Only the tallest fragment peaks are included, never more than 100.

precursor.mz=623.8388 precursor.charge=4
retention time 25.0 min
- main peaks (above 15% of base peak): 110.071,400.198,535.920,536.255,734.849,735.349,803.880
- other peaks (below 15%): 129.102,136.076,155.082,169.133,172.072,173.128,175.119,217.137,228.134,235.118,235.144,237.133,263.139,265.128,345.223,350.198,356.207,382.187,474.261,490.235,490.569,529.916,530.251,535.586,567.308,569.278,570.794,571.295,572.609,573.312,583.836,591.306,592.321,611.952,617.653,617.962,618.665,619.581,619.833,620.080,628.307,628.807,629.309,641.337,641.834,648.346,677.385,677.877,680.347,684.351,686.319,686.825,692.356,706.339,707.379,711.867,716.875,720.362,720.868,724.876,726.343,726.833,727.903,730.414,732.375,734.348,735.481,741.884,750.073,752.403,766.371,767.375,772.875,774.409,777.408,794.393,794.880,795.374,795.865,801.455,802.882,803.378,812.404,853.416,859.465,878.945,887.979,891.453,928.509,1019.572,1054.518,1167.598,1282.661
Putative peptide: RGMPVRDTGRPIEVPVGQCVLGR (60%)
Measured neutral mass: 2491.326 Da
Assigned peaks: y1 +R (175.119), y3 +LG (345.223), y7 (732.375), y9 +PV (928.509), b7 (812.404), b7-H2O (794.393), b13-NH3²⁺ (724.876), b14-NH3²⁺ (774.409), parent-NH3⁴⁺ (619.581), parent-NH3⁴⁺+i (619.833), parent-NH3⁴⁺+2i (620.080)

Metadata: Sample origin: Akkermansia muciniphila ATCC BAA-835. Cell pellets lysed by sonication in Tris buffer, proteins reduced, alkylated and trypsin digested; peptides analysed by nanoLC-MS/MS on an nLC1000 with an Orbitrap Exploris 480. Conditions of this sample: strain: MucT (ATCC BAA-835); material: cells; medium: basal medium; treatment: vehicle control; time: 12 h. Proteins were digested with trypsin. Note that the data were acquired on Orbitrap Exploris 480 with HCD fragmentation.